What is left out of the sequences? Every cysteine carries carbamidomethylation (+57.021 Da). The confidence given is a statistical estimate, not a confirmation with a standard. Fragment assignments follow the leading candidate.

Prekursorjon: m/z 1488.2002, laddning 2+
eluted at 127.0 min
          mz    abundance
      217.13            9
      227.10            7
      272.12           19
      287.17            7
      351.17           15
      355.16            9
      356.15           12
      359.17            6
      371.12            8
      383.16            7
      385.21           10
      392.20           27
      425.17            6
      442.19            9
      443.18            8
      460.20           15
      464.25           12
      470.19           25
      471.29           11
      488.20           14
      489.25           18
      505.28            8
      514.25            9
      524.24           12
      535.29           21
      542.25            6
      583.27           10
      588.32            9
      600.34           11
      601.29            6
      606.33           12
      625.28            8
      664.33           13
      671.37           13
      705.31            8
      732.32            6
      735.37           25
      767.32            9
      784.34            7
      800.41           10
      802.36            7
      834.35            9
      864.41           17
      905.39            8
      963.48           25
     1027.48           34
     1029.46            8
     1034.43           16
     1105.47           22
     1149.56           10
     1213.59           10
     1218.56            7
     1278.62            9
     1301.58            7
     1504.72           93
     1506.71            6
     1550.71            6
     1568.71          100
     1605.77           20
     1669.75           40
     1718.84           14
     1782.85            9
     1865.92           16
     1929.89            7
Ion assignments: 227.10 -> int. PE; 272.12 -> int. N[Deamidated]GV; 287.17 -> y3-CH4SO; 351.17 -> y3; 356.15 -> int. PEE; 371.12 -> b4-H2O; 385.21 -> int. N[Deamidated]GVI; 392.20 -> int. PFF; 460.20 -> a5; 464.25 -> y4; 470.19 -> b5-H2O; 471.29 -> y5-CH4SO; 488.20 -> b5; 505.28 -> int. PFFL; 535.29 -> y5; 583.27 -> b6-H2O; 600.34 -> y6-CH4SO; 601.29 -> b6; 606.33 -> int. PFFLT; 664.33 -> y6; 671.37 -> y7-CH4SO; 705.31 -> int. PEESVY; 735.37 -> y7; 784.34 -> b8-H2O; 800.41 -> y8-CH4SO; 802.36 -> b8; 864.41 -> y8; 963.48 -> y9-CH4SO; 1027.48 -> y9; 1029.46 -> b10-NH3; 1213.59 -> y11; 1278.62 -> y12-CH4SO; 1504.72 -> b14; 1550.71 -> y14-H2O; 1568.71 -> y14; 1605.77 -> y15-CH4SO; 1669.75 -> y15; 1718.84 -> y16-CH4SO; 1782.85 -> y16; 1865.92 -> y17-CH4SO; 1929.89 -> y17
Suggested sequence: SEN[Deamidated]GVISNPFFLTPEESVYEAEALM[Oxidation]GK
Confidence in the match: 95%
PTMs: deamidation on N3 and oxidation on M25; Mass error: +2.2 ppm; Explained intensity: 77%; Bonds covered: 16 of 26; Protein: Inosine-5'-monophosphate dehydrogenase (guaB, P65169); Protein's organism: Staphylococcus aureus

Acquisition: The analysed material came from Staphylococcus aureus. Protease for the digest: trypsin. Acquired on Orbitrap Fusion Lumos.